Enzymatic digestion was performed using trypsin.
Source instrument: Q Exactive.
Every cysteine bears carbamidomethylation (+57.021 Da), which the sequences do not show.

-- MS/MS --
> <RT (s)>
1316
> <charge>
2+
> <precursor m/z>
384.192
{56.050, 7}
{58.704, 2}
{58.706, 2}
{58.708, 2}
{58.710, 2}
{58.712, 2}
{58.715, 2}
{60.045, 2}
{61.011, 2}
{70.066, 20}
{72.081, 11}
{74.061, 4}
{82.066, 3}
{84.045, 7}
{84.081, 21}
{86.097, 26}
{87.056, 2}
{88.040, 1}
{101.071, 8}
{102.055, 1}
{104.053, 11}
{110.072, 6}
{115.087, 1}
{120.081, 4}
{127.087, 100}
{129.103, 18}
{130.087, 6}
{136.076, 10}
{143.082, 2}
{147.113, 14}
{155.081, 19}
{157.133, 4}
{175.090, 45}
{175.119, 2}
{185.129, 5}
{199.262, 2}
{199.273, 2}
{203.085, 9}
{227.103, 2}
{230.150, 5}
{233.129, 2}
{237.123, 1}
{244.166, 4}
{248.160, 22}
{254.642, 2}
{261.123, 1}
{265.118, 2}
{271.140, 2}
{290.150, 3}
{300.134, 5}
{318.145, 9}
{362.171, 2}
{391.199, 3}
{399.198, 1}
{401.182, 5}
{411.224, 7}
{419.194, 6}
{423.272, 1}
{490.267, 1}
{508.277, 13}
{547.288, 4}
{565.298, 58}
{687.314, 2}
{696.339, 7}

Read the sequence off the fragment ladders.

The 2+ precursor ion, m/z 384.192, has neutral mass 766.369 Da.

y series (read from the C-terminus; start 19.018, water plus a proton):
y1 147.113: +128.095 = K
y2 248.160: +101.047 = T
y3 411.224: +163.064 = Y
y4 508.277: +97.053 = P
y5 565.298: +57.021 = G
y6 696.339: +131.041 = M
From the last y ion up to MH+: 71.04 = A

The sequence assigned to this spectrum is AMGPYTK, and its computed mass is 766.368 Da.

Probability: 99%
Peak assignments:
70.066,imm P
74.061,imm T
84.081,imm K-NH3
104.053,imm M
127.087,GP-CO internal
129.103,y(1)-H2O
130.087,y(1)-NH3
136.076,imm Y
147.113,y(1)
155.081,GP internal
175.090,a(2)
203.085,b(2)
230.150,y(2)-H2O
233.129,PY-CO internal
237.123,YT-CO internal
248.160,y(2)
254.642,y(4)++
261.123,PY internal
265.118,YT internal
318.145,GPY internal
362.171,PYT internal
411.224,y(3)
419.194,GPYT internal
490.267,y(4)-H2O
508.277,y(4)
547.288,y(5)-H2O
565.298,y(5)
696.339,y(6)